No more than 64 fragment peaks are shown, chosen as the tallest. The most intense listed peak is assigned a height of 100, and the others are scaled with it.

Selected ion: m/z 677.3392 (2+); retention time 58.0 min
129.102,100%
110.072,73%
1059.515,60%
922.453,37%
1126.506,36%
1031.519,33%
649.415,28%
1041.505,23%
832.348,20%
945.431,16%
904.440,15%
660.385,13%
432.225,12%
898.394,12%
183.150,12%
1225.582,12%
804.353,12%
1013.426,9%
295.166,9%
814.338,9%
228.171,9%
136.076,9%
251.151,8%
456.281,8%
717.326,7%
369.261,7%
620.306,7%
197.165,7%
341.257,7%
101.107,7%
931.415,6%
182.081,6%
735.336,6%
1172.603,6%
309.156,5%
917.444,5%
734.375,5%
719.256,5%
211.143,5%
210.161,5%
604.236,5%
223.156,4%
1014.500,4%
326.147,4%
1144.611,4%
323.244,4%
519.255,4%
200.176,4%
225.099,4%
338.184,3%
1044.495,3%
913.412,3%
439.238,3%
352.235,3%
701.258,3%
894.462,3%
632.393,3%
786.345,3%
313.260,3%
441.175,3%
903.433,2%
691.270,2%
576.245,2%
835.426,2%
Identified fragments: {"y1": 182.081, "y2": 295.166, "y3": 432.225, "y4": 519.255, "y5": 620.306, "y6": 735.336, "y7": 898.394, "y8": 1013.426, "y9": 1126.506, "y10": 1225.582, "b2": 228.171, "b3": 341.257, "b4": 456.281, "b6": 734.375, "b7": 835.426, "b8": 922.453, "b9": 1059.515, "b10": 1172.603, "y6-H2O": 717.326, "b2-H2O": 210.161, "b2-NH3": 211.143, "b3-H2O": 323.244, "b8-H2O": 904.440, "b9-H2O": 1041.505, "a1": 101.107, "a2": 200.176, "a3": 313.260, "a8": 894.462, "a9": 1031.519, "HI-CO internal": 223.156, "SH internal": 225.099, "HI internal": 251.151, "TSH internal": 326.147, "SHI internal": 338.184, "DTSH internal": 441.175, "immonium H": 110.072, "immonium Y": 136.076}
Sequence: KVLDYDTSHIY - 0.99
Mods: none
Elemental formula: C62H92N14O20
Theoretical neutral mass: 1352.6612 Da
Precursor mass error: +1.9 ppm
Matched intensity: 62%
Cleavages seen: 10 of 10
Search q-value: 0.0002
Protein: Disintegrin and metalloproteinase domain-containing protein 10 (ADAM10, O14672)
Order taken from the database: none

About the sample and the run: The sample was sourced from Homo sapiens. A protease was not used on the sample before the peptides were measured. The spectra were recorded on orbitrap.